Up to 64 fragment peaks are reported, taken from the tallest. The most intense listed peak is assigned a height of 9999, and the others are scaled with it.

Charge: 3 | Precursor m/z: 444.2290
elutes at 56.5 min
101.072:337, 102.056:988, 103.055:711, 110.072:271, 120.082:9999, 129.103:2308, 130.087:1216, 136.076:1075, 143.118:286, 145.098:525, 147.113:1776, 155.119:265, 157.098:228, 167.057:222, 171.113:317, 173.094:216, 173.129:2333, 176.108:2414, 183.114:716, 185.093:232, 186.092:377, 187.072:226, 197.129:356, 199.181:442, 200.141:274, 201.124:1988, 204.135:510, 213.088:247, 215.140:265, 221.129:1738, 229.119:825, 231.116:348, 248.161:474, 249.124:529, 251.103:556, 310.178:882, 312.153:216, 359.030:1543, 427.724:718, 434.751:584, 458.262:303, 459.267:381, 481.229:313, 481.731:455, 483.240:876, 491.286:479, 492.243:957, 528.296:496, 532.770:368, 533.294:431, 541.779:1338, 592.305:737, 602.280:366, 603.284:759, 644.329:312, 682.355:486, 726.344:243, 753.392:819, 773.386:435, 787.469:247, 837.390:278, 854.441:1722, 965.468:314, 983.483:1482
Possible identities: {"FTVETASREYK": "99%"}
Precursor mass error: +6.5 ppm | Bond coverage: 8 of 10 | Source protein: DNA topoisomerase 2-alpha (TOP2A, P11388) | Order not fixed by the main ion series: S7-E9
Assignments:
| m/z | ion |
|---|---|
| 147.113 | y1 |
| 310.178 | y2 |
| 682.355 | y5 |
| 753.392 | y6 |
| 854.441 | y7 |
| 427.724 | y7^2 |
| 983.483 | y8 |
| 492.243 | y8^2 |
| 541.779 | y9^2 |
| 592.305 | y10^2 |
| 249.124 | b2 |
| 129.103 | y1-H2O |
| 130.087 | y1-NH3 |
| 965.468 | y8-H2O |
| 483.240 | y8-H2O^2 |
| 532.770 | y9-H2O^2 |
| 231.116 | b2-H2O |
| 221.129 | a2 |
| 145.098 | internal TA-CO |
| 173.094 | internal TA |
| 173.129 | internal TV-CO |
| 183.114 | internal TV-H2O |
| 201.124 | internal TV |
| 229.119 | internal VE |
| 102.056 | Imm-E |
| 120.082 | Imm-F |
| 136.076 | Imm-Y |

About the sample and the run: This sample is of Homo sapiens origin. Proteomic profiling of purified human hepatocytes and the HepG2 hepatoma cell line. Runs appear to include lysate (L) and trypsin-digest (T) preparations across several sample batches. The sample was digested using trypsin. Fragmentation method: HCD.